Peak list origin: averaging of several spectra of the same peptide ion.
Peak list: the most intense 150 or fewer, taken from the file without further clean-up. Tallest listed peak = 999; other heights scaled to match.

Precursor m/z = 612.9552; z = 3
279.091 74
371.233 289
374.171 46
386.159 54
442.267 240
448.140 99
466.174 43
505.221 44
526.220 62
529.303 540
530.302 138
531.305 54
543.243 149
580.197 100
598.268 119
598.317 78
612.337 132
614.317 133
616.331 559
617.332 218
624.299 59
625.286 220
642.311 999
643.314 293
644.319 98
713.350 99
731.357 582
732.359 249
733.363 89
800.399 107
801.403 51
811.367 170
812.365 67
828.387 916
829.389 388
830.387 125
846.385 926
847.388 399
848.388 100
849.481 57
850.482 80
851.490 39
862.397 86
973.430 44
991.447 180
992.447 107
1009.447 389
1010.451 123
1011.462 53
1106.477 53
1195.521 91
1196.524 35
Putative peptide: KQDNGVWYDDSSAPVR, probability 99%
Mods: none | Molecular formula: C79H117N23O28 | Monoisotopic mass: 1835.8438 Da | Matched intensity: 94% | Protein: Phosphoenolpyruvate carboxykinase (ATP) (Q9SLZ0)
Interpreted peaks: 371.233 is y3 +PVR, 442.267 is y4 +A, 529.303 is y5 +S, 616.331 is y6 +S, 731.357 is y7 +D, 846.385 is y8 +D, 1009.447 is y9 +Y, 505.221 is y9 2+, 1195.521 is y10 +W, 598.268 is y10 2+, 543.243 is b5, 642.311 is b6 +V, 828.387 is b7 +W, 991.447 is b8 +Y, 1106.477 is b9 +D, 598.317 is y6-H2O, 713.350 is y7-H2O, 526.220 is b5-NH3, 624.299 is b6-H2O, 625.286 is b6-NH3, 811.367 is b7-NH3, 973.430 is b8-H2O, 614.317 is a6, 800.399 is a7, 279.091 is internal-YD, 386.159 is internal-DNGV, 580.197 is internal-WYDD, 530.302 is y5 isotope, 531.305 is y5 2nd isotope, 617.332 is y6 isotope, 643.314 is b6 isotope, 644.319 is b6 2nd isotope, 732.359 is y7 isotope, 733.363 is y7 2nd isotope, 801.403 is a7 isotope, 812.365 is b7-NH3 isotope, 829.389 is b7 isotope, 830.387 is b7 2nd isotope, 847.388 is y8 isotope, 848.388 is y8 2nd isotope, 992.447 is b8 isotope, 1010.451 is y9 isotope, 1011.462 is y9 2nd isotope, 1196.524 is y10 isotope

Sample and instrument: The sample under study is from Zea mays. Fragmentation type: CID.